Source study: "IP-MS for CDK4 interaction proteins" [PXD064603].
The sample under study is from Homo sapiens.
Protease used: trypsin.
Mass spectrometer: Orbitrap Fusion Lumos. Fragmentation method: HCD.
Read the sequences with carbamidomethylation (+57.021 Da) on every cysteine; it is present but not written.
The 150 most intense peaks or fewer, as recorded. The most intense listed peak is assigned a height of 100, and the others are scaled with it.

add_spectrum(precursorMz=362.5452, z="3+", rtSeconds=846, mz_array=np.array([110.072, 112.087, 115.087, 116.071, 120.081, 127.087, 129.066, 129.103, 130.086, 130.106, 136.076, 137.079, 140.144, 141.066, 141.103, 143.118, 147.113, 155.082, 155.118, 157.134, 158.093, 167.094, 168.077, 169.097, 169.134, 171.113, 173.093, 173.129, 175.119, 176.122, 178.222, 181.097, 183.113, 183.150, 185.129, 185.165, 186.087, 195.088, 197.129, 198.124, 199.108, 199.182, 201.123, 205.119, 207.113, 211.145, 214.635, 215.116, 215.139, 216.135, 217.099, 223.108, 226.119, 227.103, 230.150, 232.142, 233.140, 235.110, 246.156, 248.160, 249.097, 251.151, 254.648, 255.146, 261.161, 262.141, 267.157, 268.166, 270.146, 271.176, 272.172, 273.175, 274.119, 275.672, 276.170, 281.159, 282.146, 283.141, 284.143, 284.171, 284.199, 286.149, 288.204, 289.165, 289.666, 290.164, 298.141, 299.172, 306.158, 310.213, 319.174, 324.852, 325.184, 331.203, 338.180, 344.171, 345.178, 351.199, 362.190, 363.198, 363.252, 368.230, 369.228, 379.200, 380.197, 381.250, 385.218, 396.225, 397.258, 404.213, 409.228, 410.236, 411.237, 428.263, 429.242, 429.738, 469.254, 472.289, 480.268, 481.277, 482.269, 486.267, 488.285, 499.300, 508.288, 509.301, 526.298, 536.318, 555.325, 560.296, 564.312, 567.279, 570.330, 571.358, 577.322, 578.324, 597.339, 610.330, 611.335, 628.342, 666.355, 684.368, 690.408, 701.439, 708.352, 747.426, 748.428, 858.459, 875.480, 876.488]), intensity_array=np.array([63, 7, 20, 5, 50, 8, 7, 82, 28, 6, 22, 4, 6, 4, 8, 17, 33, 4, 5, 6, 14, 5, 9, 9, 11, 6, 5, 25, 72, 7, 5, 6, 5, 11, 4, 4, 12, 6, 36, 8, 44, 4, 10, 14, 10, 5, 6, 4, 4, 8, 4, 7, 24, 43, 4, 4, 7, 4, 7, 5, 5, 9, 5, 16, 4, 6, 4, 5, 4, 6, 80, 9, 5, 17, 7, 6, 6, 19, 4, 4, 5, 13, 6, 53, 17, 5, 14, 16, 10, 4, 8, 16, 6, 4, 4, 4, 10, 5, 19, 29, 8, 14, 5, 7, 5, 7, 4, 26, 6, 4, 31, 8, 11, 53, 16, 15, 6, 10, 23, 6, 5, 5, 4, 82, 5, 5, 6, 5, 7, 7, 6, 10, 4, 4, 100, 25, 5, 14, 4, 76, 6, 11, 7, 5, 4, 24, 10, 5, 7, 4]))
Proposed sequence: LPQGLPAHPR
Posterior probability: 99%
Also possible: none close
Modified residues: none; Molecular formula: C49H80N16O12; Calculated monoisotopic mass: 1084.6142 Da; Precursor error: -0.4 ppm; Share of listed intensity explained: 37%; Bond coverage: 9 of 9; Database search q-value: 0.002; Measured neutral mass: 1084.614 Da
Peak labels: {"110.072": "imm. H", "112.087": "imm. R-NH3", "158.093": "y1-NH3", "175.119": "y1", "176.122": "y1 isotope", "183.150": "a2", "205.119": "y3^2", "211.145": "b2", "255.146": "y2-NH3", "268.166": "GLP internal", "272.172": "y2", "273.175": "y2 isotope", "283.141": "PQG internal", "284.143": "PQG internal isotope", "289.165": "y5^2", "289.666": "y5^2 isotope", "290.164": "y5^2 2nd isotope", "299.172": "QGL internal", "306.158": "PAH internal", "324.852": "y9^3", "325.184": "y9^3 isotope", "368.230": "a4", "379.200": "b4-NH3", "396.225": "b4", "409.228": "y3", "429.738": "y8-NH3^2", "480.268": "y4", "560.296": "y5-NH3", "564.312": "PQGLPA internal", "577.322": "y5", "578.324": "y5 isotope", "690.408": "y6", "747.426": "y7", "748.428": "y7 isotope", "858.459": "y8-NH3", "875.480": "y8", "876.488": "y8 isotope"}